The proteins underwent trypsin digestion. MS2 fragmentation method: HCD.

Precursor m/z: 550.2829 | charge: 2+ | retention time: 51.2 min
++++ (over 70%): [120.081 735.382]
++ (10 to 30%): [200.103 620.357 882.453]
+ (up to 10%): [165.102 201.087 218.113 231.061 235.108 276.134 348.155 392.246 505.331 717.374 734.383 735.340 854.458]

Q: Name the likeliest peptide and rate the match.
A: (tmtpro)-SLDDFQA
Confidence in the match: 0.98

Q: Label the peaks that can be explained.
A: {"735.382": "b_4+", "120.081": "F immonium", "882.453": "b_5+", "620.357": "b_3+", "200.103": "y_2-H2O+", "201.087": "y_2-NH3+", "505.331": "b_2+", "392.246": "b_1+", "854.458": "a_5+", "218.113": "y_2+", "276.134": "int FQ", "231.061": "int DD", "717.374": "b_4-H2O+", "348.155": "y_3-NH3+"}

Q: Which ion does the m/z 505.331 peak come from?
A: m/z 505.331 is assigned as b_2+, that is, the first 2 residues (SL), charge 1+.

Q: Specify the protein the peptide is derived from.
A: Spectrin beta chain (Sptbn2, Q68FG2), residues 1073 to 1079.

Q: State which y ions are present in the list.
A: y2.

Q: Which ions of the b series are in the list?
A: b1, b2, b3, b4 and b5.